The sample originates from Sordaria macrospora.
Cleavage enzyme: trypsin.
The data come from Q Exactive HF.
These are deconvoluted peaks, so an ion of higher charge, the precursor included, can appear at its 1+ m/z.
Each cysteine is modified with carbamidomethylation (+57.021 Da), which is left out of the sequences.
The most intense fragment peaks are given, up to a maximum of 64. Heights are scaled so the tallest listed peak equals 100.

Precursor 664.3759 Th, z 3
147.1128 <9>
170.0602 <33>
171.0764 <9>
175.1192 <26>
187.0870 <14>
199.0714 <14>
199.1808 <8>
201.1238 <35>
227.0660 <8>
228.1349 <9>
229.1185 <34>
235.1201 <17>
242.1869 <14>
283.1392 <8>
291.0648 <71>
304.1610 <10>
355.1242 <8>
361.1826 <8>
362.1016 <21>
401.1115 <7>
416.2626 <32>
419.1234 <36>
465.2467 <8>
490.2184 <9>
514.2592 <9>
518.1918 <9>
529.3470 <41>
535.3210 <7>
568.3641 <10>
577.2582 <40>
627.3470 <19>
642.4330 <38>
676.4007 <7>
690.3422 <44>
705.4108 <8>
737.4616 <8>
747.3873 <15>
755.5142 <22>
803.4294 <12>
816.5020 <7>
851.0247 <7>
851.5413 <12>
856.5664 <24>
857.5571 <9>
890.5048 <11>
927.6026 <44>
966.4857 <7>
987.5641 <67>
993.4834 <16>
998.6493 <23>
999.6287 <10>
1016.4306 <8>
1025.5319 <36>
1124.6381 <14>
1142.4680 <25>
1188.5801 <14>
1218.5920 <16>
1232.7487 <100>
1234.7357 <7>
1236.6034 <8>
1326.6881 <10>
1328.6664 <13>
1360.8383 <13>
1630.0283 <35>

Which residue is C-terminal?
Arginine, R.

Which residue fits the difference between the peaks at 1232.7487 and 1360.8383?
The separation is 128.0896, consistent with lysine (K) at residue mass 128.0950.

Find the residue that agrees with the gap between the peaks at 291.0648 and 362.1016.
The gap is 71.0368, which matches alanine (A), residue mass 71.0371.

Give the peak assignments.
175.1192 -> y(1) | 227.0660 -> b(2)-CH4SO | 228.1349 -> int(AGV) | 235.1201 -> int(PH) | 242.1869 -> int(LK) | 291.0648 -> b(2) | 355.1242 -> b(4)-CH4SO | 362.1016 -> b(3) | 401.1115 -> b(4)-H2O | 416.2626 -> y(4) | 419.1234 -> b(4) | 518.1918 -> b(5) | 529.3470 -> y(5) | 642.4330 -> y(6) | 737.4616 -> y(14)^2 | 755.5142 -> y(7) | 851.0247 -> y(17)^2 | 856.5664 -> y(8) | 927.6026 -> y(9) | 993.4834 -> b(9) | 1218.5920 -> b(12)-H2O | 1232.7487 -> y(12) | 1236.6034 -> b(12) | 1360.8383 -> y(13) | 1630.0283 -> y(16)

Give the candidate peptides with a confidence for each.
  [Formyl]-DM[Oxidation]AGVLKPHAATLLIGAIR | high

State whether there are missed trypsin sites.
It has none.